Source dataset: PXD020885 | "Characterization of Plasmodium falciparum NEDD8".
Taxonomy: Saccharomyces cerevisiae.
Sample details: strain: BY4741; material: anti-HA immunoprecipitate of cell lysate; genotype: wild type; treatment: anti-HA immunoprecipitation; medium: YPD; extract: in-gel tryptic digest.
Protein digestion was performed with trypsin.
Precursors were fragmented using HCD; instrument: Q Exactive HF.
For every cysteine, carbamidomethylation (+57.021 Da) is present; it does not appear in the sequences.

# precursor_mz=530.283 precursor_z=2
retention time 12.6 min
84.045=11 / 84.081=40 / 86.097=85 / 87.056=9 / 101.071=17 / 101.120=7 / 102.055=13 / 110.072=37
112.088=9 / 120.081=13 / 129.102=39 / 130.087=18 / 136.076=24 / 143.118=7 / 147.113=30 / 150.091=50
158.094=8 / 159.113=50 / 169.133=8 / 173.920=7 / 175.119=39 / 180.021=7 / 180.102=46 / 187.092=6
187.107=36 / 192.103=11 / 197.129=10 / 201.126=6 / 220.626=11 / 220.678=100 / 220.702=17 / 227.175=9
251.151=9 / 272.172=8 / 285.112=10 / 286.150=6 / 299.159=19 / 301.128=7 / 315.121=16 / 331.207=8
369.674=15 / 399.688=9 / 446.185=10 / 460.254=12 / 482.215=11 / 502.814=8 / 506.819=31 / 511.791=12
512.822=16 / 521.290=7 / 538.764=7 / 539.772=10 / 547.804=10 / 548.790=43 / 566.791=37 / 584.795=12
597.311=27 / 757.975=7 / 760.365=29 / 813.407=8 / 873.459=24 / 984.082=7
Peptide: SVLYHEGVR, near certain
Modifications: none
Chemical formula: C47H74N14O14
Calculated monoisotopic mass: 1058.5509 Da
Share of listed intensity explained: 36%
Backbone bonds with an ion: 6 of 8
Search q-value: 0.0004
Precursor neutral mass: 1058.551 Da
Order not shown by the fragments: S1-V2, G7-V8
Peak assignments:
mz,ion
84.05,Imm-E-H2O
86.10,Imm-L/I
102.06,Imm-E
110.07,Imm-H
112.09,Imm-R-NH3
136.08,Imm-Y
158.09,y1-NH3
159.11,a2
175.12,y1
187.11,b2
299.16,y5++
331.21,y3
460.25,y4
597.31,y5
760.37,y6
873.46,y7